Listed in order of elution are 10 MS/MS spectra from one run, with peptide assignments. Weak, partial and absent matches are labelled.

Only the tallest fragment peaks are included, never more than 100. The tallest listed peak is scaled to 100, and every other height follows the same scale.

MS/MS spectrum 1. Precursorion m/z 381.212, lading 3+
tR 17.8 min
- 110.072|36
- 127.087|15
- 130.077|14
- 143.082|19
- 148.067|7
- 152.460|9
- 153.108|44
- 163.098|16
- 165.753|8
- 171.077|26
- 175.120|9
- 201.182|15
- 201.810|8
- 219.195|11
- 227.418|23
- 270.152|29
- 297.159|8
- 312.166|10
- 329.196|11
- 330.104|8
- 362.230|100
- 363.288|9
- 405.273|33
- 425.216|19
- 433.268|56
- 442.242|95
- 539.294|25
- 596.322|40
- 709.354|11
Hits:
* (itraq8)-GAP(ox)GPP(ox)GPR: 75%
* another sequence or form: 25%
What each peak is: int. P(ox)G-28 = 143.082, int. P(ox)G = 171.077, y1 = 175.120, y5^2 = 270.152, y3-17 = 312.166, y3 = 329.196, b1 = 362.230, a2 = 405.273, y4-17 = 425.216, b2 = 433.268, y4 = 442.242, y5 = 539.294, y6 = 596.322, y7 = 709.354

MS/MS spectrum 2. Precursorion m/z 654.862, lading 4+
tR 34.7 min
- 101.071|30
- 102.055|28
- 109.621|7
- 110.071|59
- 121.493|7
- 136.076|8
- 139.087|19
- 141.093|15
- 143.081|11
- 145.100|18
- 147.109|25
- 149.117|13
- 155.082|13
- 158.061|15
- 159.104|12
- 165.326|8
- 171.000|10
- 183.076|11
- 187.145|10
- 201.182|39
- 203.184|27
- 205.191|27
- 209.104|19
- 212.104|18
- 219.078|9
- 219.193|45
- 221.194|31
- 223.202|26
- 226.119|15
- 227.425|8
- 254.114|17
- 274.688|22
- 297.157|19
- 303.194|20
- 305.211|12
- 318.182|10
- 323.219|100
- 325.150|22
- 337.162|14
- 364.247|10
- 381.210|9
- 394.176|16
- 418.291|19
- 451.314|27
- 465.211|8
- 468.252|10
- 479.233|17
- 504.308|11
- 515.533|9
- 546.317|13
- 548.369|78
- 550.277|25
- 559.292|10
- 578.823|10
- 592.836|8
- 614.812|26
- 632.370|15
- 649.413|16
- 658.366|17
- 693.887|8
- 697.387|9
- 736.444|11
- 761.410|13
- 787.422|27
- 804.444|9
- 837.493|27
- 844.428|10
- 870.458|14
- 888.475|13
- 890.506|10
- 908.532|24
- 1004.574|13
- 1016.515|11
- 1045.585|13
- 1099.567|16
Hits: unassigned

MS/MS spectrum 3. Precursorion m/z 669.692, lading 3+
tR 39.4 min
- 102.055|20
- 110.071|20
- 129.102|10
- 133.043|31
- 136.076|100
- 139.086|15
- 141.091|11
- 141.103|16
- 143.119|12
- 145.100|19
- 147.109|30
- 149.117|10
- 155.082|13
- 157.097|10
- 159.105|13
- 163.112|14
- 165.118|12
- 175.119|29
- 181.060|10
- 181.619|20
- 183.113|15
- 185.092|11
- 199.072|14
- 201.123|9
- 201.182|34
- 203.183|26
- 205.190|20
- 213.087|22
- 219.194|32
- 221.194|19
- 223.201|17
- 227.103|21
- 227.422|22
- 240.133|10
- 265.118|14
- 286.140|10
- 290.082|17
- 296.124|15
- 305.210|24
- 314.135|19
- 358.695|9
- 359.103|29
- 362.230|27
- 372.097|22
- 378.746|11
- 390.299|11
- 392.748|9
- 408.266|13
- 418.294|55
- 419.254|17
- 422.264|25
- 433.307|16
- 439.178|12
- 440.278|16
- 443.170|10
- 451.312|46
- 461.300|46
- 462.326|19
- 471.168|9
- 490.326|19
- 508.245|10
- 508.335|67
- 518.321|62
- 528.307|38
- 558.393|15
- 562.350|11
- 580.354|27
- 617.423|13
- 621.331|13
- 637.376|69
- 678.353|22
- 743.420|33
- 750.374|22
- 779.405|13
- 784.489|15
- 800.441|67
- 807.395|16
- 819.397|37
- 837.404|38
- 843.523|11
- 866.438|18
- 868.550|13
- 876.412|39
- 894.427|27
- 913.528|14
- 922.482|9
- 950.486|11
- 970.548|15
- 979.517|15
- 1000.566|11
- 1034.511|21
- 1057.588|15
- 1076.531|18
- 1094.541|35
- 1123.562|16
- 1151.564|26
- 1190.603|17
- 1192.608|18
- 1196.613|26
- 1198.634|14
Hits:
* (itraq8)-GVC(cam)ESISGIYE(cam)K(itraq8): 65%
* another sequence or form: 35%
What each peak is: imm E = 102.055, imm C(cam) = 133.043, imm Y = 136.076, intact tag = 305.210, b1 = 362.230, a2 = 433.307, y1 = 451.312, b2 = 461.300, b3 = 621.331, y2 = 637.376, b4 = 750.374, y3 = 800.441, b5-18 = 819.397, b5 = 837.404, y4 = 913.528, b6 = 950.486, y5 = 970.548, y6 = 1057.588, b8-18 = 1076.531, b8 = 1094.541

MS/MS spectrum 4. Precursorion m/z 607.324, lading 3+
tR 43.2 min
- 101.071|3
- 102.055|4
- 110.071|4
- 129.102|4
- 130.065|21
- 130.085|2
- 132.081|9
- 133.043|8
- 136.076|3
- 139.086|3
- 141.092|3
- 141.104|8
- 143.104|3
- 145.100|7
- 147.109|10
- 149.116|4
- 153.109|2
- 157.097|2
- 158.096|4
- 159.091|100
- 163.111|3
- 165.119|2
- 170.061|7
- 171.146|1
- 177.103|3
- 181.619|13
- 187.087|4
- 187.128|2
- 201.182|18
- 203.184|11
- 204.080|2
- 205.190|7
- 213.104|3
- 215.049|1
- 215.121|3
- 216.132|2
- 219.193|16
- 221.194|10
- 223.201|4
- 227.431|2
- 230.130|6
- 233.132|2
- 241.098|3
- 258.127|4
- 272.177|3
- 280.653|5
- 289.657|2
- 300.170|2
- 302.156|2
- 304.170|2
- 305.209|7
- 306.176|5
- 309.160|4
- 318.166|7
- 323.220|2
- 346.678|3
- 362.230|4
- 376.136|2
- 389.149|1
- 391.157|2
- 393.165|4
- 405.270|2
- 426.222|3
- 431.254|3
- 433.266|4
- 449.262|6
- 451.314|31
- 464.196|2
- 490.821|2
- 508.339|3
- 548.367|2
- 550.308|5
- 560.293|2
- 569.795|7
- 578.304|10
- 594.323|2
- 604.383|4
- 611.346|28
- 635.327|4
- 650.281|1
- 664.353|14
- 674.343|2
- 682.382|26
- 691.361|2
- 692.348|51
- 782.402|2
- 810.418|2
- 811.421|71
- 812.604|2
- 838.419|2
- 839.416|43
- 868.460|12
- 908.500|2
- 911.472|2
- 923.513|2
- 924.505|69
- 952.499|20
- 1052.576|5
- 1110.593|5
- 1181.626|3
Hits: no reliable match

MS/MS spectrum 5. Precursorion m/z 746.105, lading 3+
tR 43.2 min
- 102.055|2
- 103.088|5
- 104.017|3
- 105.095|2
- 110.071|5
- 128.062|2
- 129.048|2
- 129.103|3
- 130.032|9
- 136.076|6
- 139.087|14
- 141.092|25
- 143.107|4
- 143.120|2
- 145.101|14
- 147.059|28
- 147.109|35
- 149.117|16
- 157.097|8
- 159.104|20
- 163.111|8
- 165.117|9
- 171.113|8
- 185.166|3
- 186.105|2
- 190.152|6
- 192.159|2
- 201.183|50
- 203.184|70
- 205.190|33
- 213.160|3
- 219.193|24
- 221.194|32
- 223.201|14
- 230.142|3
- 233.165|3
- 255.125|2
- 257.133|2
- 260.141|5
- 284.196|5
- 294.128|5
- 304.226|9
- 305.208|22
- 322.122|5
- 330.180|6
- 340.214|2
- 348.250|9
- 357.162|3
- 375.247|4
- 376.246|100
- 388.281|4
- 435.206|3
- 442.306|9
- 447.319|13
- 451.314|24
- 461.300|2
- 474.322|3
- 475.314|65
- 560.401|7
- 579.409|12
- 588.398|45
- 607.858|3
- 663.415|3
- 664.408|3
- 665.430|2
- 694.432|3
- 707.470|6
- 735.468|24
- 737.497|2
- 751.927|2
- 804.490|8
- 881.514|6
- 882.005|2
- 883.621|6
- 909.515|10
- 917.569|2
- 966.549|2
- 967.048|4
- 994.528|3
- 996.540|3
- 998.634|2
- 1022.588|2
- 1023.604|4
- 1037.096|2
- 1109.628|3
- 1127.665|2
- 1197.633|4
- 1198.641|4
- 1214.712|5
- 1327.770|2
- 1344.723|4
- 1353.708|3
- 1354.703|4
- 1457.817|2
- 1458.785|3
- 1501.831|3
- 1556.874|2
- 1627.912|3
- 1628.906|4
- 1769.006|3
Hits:
* (itraq8)-AVLFC(pam)LSEDK(itraq8)K(itraq8): 90%
What each peak is: imm E = 102.055, intact tag = 305.208, a1 = 348.250, b1 = 376.246, int. LFC(pam) = 435.206, y2^2 = 442.306, a2 = 447.319, y1 = 451.314, b2 = 475.314, a3 = 560.401, b3 = 588.398, y5^2 = 607.858, y6^2 = 664.408, a4 = 707.470, b4 = 735.468, y9^2 = 881.514, y2 = 883.621, b5 = 909.515, y3 = 998.634, b6 = 1022.588, b7 = 1109.628, y4 = 1127.665, y5 = 1214.712, y6 = 1327.770, b9 = 1353.708, b9 iso1 = 1354.703, y7 = 1501.831, b10-17 = 1769.006

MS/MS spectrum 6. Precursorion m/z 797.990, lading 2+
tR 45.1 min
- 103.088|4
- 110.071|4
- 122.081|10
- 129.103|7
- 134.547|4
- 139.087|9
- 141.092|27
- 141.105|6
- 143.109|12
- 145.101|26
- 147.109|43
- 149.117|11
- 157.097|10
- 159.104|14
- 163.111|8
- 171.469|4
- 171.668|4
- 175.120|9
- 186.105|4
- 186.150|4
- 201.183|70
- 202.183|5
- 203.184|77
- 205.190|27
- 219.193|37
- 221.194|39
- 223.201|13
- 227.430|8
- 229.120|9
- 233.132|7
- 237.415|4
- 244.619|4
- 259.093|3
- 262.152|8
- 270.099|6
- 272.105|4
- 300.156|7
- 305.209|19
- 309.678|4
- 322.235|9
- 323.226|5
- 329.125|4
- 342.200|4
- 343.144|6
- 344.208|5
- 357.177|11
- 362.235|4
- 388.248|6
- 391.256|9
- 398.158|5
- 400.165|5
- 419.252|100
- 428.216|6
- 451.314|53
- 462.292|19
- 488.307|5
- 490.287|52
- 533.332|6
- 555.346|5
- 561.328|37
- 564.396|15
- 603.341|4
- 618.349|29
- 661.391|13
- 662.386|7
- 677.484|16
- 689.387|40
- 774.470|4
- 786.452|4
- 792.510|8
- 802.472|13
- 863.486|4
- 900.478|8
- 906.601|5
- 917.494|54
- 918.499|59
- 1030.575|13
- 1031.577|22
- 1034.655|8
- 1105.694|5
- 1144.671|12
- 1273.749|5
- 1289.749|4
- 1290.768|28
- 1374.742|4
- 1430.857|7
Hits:
* (itraq8)-NAAGALDLLK(itraq8) as its M+1 isotope: 99%
What each peak is: int. ALD = 300.156, intact tag = 305.209, int. LDL = 342.200, int. GALD = 357.177, a1 = 391.256, b1 = 419.252, y1 = 451.314, a2 = 462.292, b2 = 490.287, a3 = 533.332, b3 = 561.328, y2 = 564.396, b4 = 618.349, a5 = 661.391, y3 = 677.484, b5 = 689.387, a6 = 774.470, y4 = 792.510, b6 = 802.472, b7-17 = 900.478, b7 = 917.494, b7 iso1 = 918.499, b8 = 1030.575, b8 iso1 = 1031.577

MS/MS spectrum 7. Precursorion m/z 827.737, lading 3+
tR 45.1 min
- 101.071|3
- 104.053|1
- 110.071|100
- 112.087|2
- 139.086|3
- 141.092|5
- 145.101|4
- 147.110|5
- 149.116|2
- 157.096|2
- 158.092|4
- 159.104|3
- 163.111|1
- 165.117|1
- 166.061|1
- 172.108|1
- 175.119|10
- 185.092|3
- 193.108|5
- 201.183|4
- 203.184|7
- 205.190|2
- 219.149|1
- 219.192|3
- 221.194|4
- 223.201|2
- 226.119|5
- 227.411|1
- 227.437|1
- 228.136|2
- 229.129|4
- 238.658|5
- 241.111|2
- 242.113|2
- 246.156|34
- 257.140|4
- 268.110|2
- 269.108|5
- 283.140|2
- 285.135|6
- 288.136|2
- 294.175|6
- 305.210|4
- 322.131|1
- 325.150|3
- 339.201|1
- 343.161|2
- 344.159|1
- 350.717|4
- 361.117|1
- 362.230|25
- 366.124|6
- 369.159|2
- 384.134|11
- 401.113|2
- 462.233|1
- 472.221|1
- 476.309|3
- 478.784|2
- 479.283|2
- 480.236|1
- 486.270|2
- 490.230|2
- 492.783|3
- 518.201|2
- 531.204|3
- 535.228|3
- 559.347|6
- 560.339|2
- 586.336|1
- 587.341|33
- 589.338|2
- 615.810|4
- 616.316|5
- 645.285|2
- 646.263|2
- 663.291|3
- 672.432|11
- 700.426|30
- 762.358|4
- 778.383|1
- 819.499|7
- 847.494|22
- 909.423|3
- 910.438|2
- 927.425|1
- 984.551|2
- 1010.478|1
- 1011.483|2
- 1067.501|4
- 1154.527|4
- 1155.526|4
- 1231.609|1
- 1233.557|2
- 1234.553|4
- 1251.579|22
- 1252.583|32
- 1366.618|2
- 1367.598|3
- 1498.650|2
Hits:
* (itraq8)-GPQLFHMDPSGTFVQC(pam)DAR: 75%
* another sequence or form: 25%
What each peak is: imm Q = 101.071, imm M = 104.053, imm H = 110.071, imm R-17 = 112.087, int. PS-28 = 157.096, y1-17 = 158.092, y1 = 175.119, int. PS = 185.092, int. PQ = 226.119, int. VQ = 228.136, y2-17 = 229.129, int. HM-28 = 241.111, int. PSG = 242.113, y2 = 246.156, int. FH-28 = 257.140, int. HM = 269.108, int. FH = 285.135, int. PQL = 339.201, int. PSGT = 343.161, y3-17 = 344.159, int. C(pam)DA = 361.117, b1 = 362.230, int. HMD = 384.134, int. PQLF = 486.270, int. PSGTF = 490.230, b6^2 = 492.783, y4-17 = 518.201, int. FHMD = 531.204, y4 = 535.228, a3 = 559.347, b3 = 587.341, b8^2 = 615.810, b8^2 iso1 = 616.316, y5-18 = 645.285, y5-17 = 646.263, y5 = 663.291, a4 = 672.432, b4 = 700.426, y6 = 762.358, b12-17^2 = 778.383, a5 = 819.499, b5 = 847.494, y7 = 909.423, b6 = 984.551, y8 = 1010.478, y9 = 1067.501, y10 = 1154.527, y10 iso1 = 1155.526, y11-18 = 1233.557, y11-17 = 1234.553, y11 = 1251.579, y11 iso1 = 1252.583, y12 = 1366.618

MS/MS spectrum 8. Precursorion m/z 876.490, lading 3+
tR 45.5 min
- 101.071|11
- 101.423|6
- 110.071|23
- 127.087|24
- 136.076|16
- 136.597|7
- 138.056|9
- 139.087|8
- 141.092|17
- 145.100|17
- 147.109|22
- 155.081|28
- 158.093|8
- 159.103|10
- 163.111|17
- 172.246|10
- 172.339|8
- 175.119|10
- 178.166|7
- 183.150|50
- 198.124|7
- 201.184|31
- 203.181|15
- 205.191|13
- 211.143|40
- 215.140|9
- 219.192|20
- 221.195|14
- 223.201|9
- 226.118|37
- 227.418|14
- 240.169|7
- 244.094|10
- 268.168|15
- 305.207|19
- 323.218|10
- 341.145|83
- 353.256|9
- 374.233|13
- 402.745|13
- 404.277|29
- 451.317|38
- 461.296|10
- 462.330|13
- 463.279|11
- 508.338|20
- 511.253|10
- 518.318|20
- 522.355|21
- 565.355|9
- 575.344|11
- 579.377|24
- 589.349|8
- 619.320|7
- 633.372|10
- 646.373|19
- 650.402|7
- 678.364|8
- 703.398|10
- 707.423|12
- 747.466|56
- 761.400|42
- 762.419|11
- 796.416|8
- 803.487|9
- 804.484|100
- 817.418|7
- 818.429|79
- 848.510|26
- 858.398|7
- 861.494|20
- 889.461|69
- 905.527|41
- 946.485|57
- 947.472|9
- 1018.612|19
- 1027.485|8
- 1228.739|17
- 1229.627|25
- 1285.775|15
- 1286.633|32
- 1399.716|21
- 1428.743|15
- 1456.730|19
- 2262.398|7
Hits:
* (itraq8)-VNAGD(cam)QPGADLGPLITPQAK(itraq8): 40%
* (itraq8)-VNAGDQPGAD(cam)LGPLITPQAK(itraq8): 10%
* another sequence or form: 50%
What each peak is, taking the likeliest candidate: imm Q = 101.071, int. PGA = 226.118, int. GAD = 244.094, int. PGAD = 341.145, y4^2 = 374.233, b1 = 404.277, y1 = 451.317, b2 = 518.318, y2 = 522.355, b4 = 646.373, y3 = 650.402, y4 = 747.466, b5 = 818.429, y5 = 848.510, y15^2 = 905.527, b6 = 946.485, y9 = 1228.739, b10 = 1286.633, b11 = 1399.716, b12 = 1456.730

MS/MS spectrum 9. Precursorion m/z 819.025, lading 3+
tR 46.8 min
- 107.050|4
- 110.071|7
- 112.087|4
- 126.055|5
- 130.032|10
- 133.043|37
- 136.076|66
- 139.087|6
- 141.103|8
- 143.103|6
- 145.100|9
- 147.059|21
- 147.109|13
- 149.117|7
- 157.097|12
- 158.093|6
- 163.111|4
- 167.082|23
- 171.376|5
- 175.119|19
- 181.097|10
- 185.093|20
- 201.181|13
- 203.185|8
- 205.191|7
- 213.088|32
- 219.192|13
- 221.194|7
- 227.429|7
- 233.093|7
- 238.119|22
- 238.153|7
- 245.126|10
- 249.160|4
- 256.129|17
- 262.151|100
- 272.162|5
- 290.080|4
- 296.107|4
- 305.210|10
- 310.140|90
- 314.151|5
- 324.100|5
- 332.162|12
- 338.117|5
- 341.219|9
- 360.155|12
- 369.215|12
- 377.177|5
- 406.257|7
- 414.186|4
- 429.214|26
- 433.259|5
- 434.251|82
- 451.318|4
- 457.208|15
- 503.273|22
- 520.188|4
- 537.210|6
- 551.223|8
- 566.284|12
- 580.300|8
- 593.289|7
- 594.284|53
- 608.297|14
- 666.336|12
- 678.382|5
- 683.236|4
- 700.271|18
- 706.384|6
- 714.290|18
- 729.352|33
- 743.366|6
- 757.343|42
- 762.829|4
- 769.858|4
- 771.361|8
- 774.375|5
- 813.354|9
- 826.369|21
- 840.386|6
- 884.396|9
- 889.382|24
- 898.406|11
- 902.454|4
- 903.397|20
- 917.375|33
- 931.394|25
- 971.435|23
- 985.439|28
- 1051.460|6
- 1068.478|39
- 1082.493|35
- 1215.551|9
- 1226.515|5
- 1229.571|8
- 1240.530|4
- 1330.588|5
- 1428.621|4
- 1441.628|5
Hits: unidentified

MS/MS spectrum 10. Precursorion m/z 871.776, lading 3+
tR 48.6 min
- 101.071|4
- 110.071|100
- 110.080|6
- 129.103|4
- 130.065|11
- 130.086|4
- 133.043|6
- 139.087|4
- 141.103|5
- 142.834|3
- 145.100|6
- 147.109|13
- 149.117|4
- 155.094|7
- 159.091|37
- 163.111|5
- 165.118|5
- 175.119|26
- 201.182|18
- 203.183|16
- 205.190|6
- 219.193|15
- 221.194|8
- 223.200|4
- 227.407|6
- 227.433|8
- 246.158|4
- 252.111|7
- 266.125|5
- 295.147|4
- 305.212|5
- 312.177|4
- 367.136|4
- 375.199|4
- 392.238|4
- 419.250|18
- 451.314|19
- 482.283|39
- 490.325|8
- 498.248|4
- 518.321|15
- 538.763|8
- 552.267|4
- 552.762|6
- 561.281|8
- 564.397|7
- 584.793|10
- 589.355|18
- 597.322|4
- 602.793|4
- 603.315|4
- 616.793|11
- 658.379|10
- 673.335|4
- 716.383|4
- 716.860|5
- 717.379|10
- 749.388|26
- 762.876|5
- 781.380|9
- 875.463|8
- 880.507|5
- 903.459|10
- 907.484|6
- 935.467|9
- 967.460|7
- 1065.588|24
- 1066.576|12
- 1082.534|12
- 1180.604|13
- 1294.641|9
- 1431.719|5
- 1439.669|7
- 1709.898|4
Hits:
* (itraq8)-NVAC(cam)WFVHNN(deam)GQGLIDGIHR as its M+1 isotope: 85%
* another sequence or form: 15%
What each peak is: imm Q = 101.071, imm H = 110.071, imm C(cam) = 133.043, imm W = 159.091, y1 = 175.119, y2-17 = 295.147, intact tag = 305.212, y2 = 312.177, int. HNN(deam) = 367.136, b1 = 419.250, y4 = 482.283, a2 = 490.325, int. FVHN = 498.248, b2 = 518.321, b3 = 589.355, y5 = 597.322, b9^2 = 716.860, b4 = 749.388, y8 = 880.507, b5 = 935.467, y10 = 1065.588, b6 = 1082.534, y11 = 1180.604, y12 = 1294.641, y13 = 1431.719

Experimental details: Organism(s): Capra hircus. Conditions of this sample: strain: Anhui white goat; material: ovary; itraq mix: prepubertal and pubertal ovaries. The protease here was trypsin. The spectra were recorded on Q Exactive HF.